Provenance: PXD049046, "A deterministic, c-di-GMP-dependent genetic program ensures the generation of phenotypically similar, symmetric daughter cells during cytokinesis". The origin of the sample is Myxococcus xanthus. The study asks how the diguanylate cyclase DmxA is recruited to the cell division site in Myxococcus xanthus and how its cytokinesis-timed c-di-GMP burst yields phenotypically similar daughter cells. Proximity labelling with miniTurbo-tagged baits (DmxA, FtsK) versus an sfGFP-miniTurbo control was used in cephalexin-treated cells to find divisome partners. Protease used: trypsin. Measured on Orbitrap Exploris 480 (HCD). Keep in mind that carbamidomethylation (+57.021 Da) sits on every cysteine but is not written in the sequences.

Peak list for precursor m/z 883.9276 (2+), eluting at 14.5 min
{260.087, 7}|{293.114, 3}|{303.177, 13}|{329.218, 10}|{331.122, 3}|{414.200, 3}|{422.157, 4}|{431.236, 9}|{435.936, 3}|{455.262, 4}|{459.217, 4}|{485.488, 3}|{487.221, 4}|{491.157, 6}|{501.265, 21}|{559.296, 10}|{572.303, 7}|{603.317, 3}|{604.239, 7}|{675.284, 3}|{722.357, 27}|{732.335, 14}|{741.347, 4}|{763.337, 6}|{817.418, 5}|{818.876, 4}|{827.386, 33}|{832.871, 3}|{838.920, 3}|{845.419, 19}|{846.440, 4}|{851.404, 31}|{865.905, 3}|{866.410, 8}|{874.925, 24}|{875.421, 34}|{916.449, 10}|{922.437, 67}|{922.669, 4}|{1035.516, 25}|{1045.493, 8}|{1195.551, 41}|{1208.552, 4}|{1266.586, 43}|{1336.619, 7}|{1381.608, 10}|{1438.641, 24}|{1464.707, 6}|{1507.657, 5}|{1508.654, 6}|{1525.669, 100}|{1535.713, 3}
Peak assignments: y3 +AGR (303.177); y4 +Q (431.236); y5 +Q (559.296); y6 +Y (722.357); y7 +E (851.404); y8 +A (922.437); y9 +I (1035.516); y10 +C (1195.551); y11 +A (1266.586); y12 +D (1381.608); y13 +G (1438.641); y14 +S (1525.669); y14^2 (763.337); y15^2 +K (827.386); b3 +LKS (329.218); b5 +GD (501.265); b6 +A (572.303); b7 +C (732.335); b8 +I (845.419); b9 +A (916.449); b10 +E (1045.493); b11 +Y (1208.552); b12 +Q (1336.619); b14 +QA (1535.713); y14-H2O (1507.657); y14-NH3 (1508.654); y15-NH3^2 (818.876); a8 (817.418); p-H2O^2 (874.925); p-NH3^2 (875.421); int. SGD (260.087); int. EY (293.114); int. SGDA (331.122)
Top hit: LKSGDACIAEYQQAGR
P(correct): 0.99
Other candidates: none
Modifications: only the fixed ones
Error: -0.6 ppm
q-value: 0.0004
Protein match: Bifunctional ligase/repressor BirA (birA, P06709)
Taxon: Escherichia coli
Order not shown by the fragments: G15-R16